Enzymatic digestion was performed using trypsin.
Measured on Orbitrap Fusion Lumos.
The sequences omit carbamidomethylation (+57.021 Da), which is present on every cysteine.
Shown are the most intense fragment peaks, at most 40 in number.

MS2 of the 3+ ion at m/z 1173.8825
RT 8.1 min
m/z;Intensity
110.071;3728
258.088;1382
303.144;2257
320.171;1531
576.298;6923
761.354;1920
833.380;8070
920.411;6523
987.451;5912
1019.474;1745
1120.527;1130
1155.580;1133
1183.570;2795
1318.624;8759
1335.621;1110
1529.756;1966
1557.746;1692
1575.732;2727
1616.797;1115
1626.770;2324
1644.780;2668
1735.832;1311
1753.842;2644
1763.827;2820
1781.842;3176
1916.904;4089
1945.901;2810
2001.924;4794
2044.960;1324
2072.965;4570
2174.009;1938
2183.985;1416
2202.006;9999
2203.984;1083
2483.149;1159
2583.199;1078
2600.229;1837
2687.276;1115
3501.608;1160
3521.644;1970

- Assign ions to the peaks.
  y6+ = 576.298, y8+ +PC = 833.380, y9+ +S = 920.411, y10+ +V = 1019.474, y11+ +T = 1120.527, y13+ +PT = 1318.624, y16+ +GAE = 1575.732, b2+ +YR = 320.171, b6+ = 761.354, b8+ +PE = 987.451, b10+ +PV = 1183.570, b14+ = 1557.746, b15+ +S = 1644.780, b16+ +H = 1781.842, b18+ +YG = 2001.924, b19+ +A = 2072.965, b20+ +E = 2202.006, b24+ = 2600.229, b2-NH3+ = 303.144, b15-H2O+ = 1626.770, b16-H2O+ = 1763.827, b20-H2O+ = 2183.985, b23-H2O+ = 2483.149, b24-NH3+ = 2583.199, b25-NH3++ = 1335.621, a10+ = 1155.580, a14+ = 1529.756, a15+ = 1616.797, a16+ = 1753.842, a19+ = 2044.960, a20+ = 2174.009, internal PC = 258.088, immonium H = 110.071

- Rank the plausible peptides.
  YRPENTPEPVSTSVSHYGAEPTTVSPCPSSSAK
Estimated confidence: near certain, 99%